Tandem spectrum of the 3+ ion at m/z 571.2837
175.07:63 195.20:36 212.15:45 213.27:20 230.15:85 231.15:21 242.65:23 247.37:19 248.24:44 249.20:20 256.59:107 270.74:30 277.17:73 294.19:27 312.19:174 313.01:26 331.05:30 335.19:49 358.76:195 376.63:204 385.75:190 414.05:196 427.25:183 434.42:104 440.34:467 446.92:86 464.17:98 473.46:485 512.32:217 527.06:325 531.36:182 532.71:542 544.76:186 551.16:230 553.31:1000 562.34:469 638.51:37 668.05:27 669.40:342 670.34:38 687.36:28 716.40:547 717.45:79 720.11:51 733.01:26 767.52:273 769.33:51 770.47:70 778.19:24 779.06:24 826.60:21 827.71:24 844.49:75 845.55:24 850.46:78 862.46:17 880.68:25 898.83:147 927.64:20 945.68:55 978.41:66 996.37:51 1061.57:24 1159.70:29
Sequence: [+229.1629]-QS[+79.9663]LETQYLQHR
Reliability: 0.99
Modifications: a TMT 6/10/11-plex tag on the N-terminus and phosphorylation on S2
Formula: C68[13C]4H116N20[15N]O25P
Monoisotopic mass: 1710.8293 Da
Explained intensity: 56%
Cleavages seen: 7 of 10
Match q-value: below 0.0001
Protein: Serine/threonine-protein kinase SIK2 (SIK2, Q9H0K1)
Position in protein: 673-683
Order not fixed by the main ion series: Q1-E4
Marked peaks:
ion	m/z
y1+	175.07
y2+	312.19
y3+	440.34
y4+	553.31
y4++	277.17
y5+	716.40
y5++	358.76
y6+	844.49
y7++	473.46
b4+	767.52
b6+	996.37
b10++	769.33
y2-H2O+	294.19
y7-H2O++	464.17
b2-H3PO4+	427.25
b4-H3PO4+	669.40
b5-H3PO4+	770.47
b5-H2O+	850.46
b5-H3PO4++	385.75
b7-H3PO4+	1061.57
b7-H3PO4++	531.36
b4-H3PO4+ isotope	670.34
y5+ isotope	717.45
y6+ isotope	845.55

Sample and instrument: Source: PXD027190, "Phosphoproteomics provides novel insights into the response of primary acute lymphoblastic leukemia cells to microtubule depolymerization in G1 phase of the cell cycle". The analysed material came from Homo sapiens. The study asks which protein expression and phosphorylation changes follow microtubule depolymerization by vincristine in G1-phase primary acute lymphoblastic leukemia cells. Elutriated G1 cells were treated with vehicle or vincristine for 12 h, with or without palbociclib pretreatment to block death induction, in biological triplicate and measured by TMT-multiplexed phosphoproteomics and total proteomics. Conditions of this sample: strain: ALL-5 primary acute lymphoblastic leukemia cells; material: cells (G1 phase, elutriated); health: acute lymphoblastic leukemia; medium: Iscove's Modified Dulbecco's Medium with supplements; extract: phosphopeptide enriched (TiO2 and Fe-NTA). The digesting enzyme was trypsin. Instrument for these spectra: Orbitrap Fusion Lumos. Low-resolution MS/MS; allow 0.5 m/z on fragment masses.